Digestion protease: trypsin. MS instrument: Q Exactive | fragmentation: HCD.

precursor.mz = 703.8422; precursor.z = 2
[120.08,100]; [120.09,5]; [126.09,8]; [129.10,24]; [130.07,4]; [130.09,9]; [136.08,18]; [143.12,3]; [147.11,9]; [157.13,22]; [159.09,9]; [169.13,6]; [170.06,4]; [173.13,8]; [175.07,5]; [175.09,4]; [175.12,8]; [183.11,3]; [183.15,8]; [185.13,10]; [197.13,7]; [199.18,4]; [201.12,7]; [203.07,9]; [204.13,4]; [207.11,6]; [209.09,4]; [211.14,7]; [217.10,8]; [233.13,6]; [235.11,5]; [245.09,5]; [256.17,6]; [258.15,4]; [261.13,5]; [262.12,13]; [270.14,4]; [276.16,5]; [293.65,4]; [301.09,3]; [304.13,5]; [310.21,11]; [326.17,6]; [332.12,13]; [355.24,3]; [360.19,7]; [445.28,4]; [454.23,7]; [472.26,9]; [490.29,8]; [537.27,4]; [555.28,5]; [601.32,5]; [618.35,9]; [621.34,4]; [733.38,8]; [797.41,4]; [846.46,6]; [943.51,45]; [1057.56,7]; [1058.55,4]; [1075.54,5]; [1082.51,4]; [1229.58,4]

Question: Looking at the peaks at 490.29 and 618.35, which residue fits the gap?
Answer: They sit 128.06 apart, and that matches glutamine (Q) (residue mass 128.06).

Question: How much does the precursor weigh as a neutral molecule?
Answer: 1405.670 Da. Working: subtract the proton mass 1.00728 from the m/z, then multiply by 2.

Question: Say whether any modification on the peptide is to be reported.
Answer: No, none.

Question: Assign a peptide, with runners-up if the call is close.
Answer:
1. DSFNPLDQTLEK | very high, 99%

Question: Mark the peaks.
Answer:
- 120.08: imm(F)
- 129.10: y1-H2O
- 130.09: y1-NH3
- 147.11: y1
- 175.07: a2
- 183.15: internal PL-CO
- 203.07: b2
- 207.11: internal SF-CO
- 211.14: internal PL
- 217.10: internal SF-H2O
- 235.11: internal SF
- 258.15: y2-H2O
- 262.12: internal FN
- 276.16: y2
- 326.17: internal PLD
- 332.12: b3-H2O
- 454.23: internal PLDQ
- 472.26: y8++
- 490.29: y4
- 555.28: internal PLDQT
- 601.32: y5-NH3
- 618.35: y5
- 733.38: y6
- 846.46: y7
- 943.51: y8
- 1057.56: y9

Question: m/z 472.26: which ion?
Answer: The peak at m/z 472.26 is y8++: the last 8 residues (PLDQTLEK), charge 2+.

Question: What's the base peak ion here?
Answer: The identity of the m/z 120.08 peak is imm(F): the immonium ion of phenylalanine.